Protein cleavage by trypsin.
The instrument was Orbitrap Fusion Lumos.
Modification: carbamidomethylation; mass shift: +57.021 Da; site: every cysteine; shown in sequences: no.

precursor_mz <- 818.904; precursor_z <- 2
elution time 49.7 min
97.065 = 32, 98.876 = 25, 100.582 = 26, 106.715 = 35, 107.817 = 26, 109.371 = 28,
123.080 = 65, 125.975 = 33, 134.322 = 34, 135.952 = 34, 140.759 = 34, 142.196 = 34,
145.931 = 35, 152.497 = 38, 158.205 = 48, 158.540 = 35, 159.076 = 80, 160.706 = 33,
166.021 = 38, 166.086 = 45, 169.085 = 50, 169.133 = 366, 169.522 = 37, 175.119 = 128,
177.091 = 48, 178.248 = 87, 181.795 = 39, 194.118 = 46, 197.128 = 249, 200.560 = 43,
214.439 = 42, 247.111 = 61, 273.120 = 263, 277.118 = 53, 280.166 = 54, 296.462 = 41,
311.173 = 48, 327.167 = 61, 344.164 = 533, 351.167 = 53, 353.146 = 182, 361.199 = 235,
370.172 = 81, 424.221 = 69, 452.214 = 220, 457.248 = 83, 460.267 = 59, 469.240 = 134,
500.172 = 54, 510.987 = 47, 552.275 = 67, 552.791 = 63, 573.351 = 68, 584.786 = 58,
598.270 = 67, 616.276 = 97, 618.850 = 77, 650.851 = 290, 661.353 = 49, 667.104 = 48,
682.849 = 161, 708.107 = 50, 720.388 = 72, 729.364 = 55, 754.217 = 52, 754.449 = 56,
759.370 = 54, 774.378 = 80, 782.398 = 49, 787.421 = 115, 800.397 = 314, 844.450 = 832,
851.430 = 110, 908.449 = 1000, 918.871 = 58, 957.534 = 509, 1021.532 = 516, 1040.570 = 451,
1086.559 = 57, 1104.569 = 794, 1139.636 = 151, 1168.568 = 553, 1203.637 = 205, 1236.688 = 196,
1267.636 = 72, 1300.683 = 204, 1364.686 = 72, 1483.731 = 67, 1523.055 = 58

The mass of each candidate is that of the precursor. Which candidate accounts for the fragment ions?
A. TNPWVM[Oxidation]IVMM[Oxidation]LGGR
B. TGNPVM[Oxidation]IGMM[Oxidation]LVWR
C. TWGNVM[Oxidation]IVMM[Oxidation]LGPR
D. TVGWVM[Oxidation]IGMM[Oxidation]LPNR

Selected: B, TGNPVM[Oxidation]IGMM[Oxidation]LVWR.

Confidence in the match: good, 95%
Assignments: 159.076 b2+ | 175.119 y1+ | 273.120 b3+ | 311.173 int(NPV) | 344.164 int(PVM[Oxidation]) | 353.146 b4-NH3+ | 361.199 y2+ | 370.172 b4+ | 452.214 b5-NH3+ | 457.248 int(PVM[Oxidation]I) | 460.267 y3+ | 469.240 b5+ | 552.275 b6-CH4SO+ | 552.791 y9-CH4SO++ | 573.351 y4+ | 584.786 y9++ | 598.270 b6-H2O+ | 616.276 b6+ | 650.851 y11-CH4SO++ | 682.849 y11++ | 720.388 y5+ | 729.364 b7+ | 844.450 y7-CH4SO+ | 851.430 y6+ | 908.449 y7+ | 957.534 y8-CH4SO+ | 1021.532 y8+ | 1104.569 y9-CH4SO+ | 1168.568 y9+ | 1203.637 y10-CH4SO+ | 1267.636 y10+ | 1300.683 y11-CH4SO+ | 1364.686 y11+